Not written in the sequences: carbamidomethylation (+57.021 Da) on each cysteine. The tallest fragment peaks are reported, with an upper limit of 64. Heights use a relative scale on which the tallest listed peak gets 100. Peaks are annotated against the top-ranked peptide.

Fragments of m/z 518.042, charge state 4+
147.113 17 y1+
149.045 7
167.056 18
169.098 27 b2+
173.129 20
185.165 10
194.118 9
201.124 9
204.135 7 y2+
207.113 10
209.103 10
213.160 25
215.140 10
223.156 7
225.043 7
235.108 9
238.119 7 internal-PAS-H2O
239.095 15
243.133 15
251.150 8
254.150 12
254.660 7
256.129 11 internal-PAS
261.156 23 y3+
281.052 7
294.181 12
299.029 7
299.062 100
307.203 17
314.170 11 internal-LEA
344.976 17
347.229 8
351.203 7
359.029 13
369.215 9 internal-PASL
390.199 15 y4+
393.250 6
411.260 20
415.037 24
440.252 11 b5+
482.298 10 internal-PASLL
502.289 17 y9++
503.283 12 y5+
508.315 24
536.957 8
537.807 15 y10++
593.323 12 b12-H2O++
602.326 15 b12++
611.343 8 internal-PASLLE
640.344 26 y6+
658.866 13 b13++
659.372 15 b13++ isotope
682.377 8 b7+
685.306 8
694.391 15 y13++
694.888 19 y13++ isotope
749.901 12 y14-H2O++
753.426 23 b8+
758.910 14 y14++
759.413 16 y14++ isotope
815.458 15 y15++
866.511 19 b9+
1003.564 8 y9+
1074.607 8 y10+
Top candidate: APASLLEALEAHLIHLEGGK (confidence 98%)
Cleavages seen: 16 of 19
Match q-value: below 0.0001
Residues the ladder does not order: A1-P2, A3-L5

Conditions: Proteins were subjected to digestion with trypsin. Fragment ions were generated by HCD.